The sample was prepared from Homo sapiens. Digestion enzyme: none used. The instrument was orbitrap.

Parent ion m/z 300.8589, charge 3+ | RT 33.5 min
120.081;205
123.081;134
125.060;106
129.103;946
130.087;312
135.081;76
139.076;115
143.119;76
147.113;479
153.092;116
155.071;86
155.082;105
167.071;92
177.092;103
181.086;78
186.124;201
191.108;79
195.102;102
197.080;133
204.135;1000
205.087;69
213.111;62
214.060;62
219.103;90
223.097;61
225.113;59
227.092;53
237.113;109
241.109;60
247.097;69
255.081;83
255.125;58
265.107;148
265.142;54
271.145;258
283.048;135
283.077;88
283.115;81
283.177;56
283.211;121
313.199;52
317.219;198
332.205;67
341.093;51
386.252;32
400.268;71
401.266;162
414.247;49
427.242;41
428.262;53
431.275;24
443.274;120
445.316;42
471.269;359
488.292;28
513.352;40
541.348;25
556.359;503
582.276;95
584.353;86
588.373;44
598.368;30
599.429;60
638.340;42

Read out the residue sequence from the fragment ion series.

The precursor is at m/z 300.8589, its charge is 3+, and its neutral mass is 899.555 Da.

y ladder (C-terminus first), start = water + proton (19.018):
y1 147.113: +128.095 = K
y2 204.135: +57.022 = G
y3 317.219: +113.084 = L/I
y? 588.373: +271.154 = a stretch of undetermined residues
Step from the last y ion to MH+: 312.19 = possibly R + R

b series from the N-terminal end, starting value H+ (1.007):
b? 313.199: +312.192 = possibly R + R
b? 414.247: +101.048 = T
b? 471.269: +57.022 = G
b? 584.353: +113.084 = L/I
From the final b ion to the full peptide (MH+, water subtracted): 298.20 = a stretch of undetermined residues

Combined: <gap 312.192>TGLLGK. These steps give only the mass of each gap. L stands for leucine or isoleucine, which have the same mass.

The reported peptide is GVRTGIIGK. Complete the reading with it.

312.192 = GVR (calculated 312.191)
Its calculated mass is 899.555 Da, and the precursor gives 899.555.

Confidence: 0.99
Marked peaks:
- 204.135: y2
- 129.103: a2
- 556.359: a6
- 147.113: y1
- 471.269: b5
- 130.087: y1-NH3
- 186.124: y2-H2O
- 317.219: y3
- 443.274: a5
- 584.353: b6
- 428.262: int(RTGI)
- 313.199: b3
- 414.247: b4
- 588.373: y6
- 386.252: a4